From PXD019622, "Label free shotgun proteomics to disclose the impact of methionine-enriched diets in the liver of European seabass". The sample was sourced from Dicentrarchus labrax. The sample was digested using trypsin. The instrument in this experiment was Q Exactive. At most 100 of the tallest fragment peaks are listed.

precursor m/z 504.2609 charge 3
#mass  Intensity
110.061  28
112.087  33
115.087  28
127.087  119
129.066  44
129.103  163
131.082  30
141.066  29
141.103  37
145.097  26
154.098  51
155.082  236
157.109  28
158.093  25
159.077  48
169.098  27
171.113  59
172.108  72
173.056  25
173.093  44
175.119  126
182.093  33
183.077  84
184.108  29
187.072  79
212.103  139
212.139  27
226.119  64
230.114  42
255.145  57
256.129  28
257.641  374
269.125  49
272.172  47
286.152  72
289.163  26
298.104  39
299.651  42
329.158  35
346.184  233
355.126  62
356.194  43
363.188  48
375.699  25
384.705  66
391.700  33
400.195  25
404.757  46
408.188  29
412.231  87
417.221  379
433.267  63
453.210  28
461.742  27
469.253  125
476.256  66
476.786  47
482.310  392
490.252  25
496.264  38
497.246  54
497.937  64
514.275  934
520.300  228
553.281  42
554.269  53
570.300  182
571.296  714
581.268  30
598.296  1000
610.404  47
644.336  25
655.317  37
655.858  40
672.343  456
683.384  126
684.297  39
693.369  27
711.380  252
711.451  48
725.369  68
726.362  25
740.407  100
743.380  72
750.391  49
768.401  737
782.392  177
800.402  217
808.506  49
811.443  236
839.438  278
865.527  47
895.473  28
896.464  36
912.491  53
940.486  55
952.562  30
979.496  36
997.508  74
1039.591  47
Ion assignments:
175.119: y1 +R
289.163: y2 +N
346.184: y3 +G
417.221: y4 +A
514.275: y5 +P
257.641: y5(2+)
571.296: y6 +G
286.152: y6(2+)
672.343: y7 +T
743.380: y8 +A
800.402: y9 +G
412.231: b4
469.253: b5 +G
598.296: b6 +E
299.651: b6(2+)
711.380: b7 +L
356.194: b7(2+)
768.401: b8 +G
384.705: b8(2+)
839.438: b9 +A
940.486: b10 +T
997.508: b11 +G
157.109: y1-H2O
158.093: y1-NH3
329.158: y3-NH3
400.195: y4-NH3
497.246: y5-NH3
554.269: y6-NH3
655.317: y7-NH3
725.369: y8-H2O
363.188: y8-H2O(2+)
782.392: y9-H2O
391.700: y9-H2O(2+)
895.473: y10-H2O
896.464: y10-NH3
581.268: b6-NH3
693.369: b7-H2O
750.391: b8-H2O
375.699: b8-H2O(2+)
461.742: b10-H2O(2+)
979.496: b11-H2O
490.252: b11-H2O(2+)
570.300: a6
683.384: a7
740.407: a8
811.443: a9
912.491: a10
127.087: int(GP-CO)
129.066: int(GA)
131.082: int(TG-CO)
141.066: int(TG-H2O)
141.103: int(PA-CO)
145.097: int(AT-CO)
155.082: int(GP)
159.077: int(TG)
169.098: int(PA)
171.113: int(LG)
173.093: int(AT)
187.072: int(GE)
212.103: int(GAT-H2O)
226.119: int(GPA)
230.114: int(GAT)
256.129: int(GPT)
112.087: imm R-NH3
Shortlist:
  RGPTGELGATGPAGNR (very high, 99%)
Mods: none
Formula: C61H103N23O22
Calculated monoisotopic mass: 1509.7648 Da
Mass error: -2.6 ppm
Precursor neutral mass: 1509.761 Da
Residues the ladder does not order: R1-T4